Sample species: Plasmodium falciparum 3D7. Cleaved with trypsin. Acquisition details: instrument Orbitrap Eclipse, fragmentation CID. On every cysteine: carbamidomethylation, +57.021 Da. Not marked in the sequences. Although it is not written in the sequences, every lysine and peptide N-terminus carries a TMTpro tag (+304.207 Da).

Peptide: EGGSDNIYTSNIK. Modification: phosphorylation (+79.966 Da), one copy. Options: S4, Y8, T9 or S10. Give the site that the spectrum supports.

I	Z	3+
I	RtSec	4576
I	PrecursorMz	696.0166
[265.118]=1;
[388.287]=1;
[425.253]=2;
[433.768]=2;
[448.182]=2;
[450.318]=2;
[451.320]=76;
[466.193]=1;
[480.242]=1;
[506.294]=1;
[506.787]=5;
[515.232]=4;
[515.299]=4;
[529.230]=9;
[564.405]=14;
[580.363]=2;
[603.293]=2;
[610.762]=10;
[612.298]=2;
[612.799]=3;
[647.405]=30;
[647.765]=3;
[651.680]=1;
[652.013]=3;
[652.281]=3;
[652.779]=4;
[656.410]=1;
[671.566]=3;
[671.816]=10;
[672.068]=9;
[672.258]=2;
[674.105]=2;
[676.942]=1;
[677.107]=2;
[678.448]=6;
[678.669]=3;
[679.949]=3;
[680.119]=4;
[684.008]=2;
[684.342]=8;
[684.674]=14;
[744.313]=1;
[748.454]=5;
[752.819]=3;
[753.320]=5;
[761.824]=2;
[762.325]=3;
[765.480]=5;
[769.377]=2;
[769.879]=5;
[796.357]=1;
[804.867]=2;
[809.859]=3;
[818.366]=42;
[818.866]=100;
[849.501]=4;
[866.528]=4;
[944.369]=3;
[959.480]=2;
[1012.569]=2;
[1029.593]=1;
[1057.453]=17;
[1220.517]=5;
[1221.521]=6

The answer is S4, corresponding to EGGS(+79.97)DNIYTSNIK. Ion(s) y6++ at 515.299, b6 at 944.369 and b7 at 1057.453: match for S4, no match for Y8. Putting the modification on S4 matches y6++ at 515.299, b7 at 1057.453 and b8 at 1220.517; putting it on T9 does not. Ion evidence (y4 at 765.480, b7 at 1057.453 and b8 at 1220.517) fits S4, not S10.

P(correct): 0.99
Ion assignments: y5-NH3++ at 425.253; y5++ at 433.768; y1 at 451.320; YTSN internal at 466.193; y6-H2O++ at 506.294; y6-NH3++ at 506.787; y6++ at 515.299; y2 at 564.405; y3 at 678.448; y4-NH3 at 748.454; y4 at 765.480; y10++ at 769.879; y5-NH3 at 849.501; y5 at 866.528; b6 at 944.369; b7-H3PO4 at 959.480; y6-NH3 at 1012.569; y6 at 1029.593; b7 at 1057.453; b8 at 1220.517; b8 isotope at 1221.521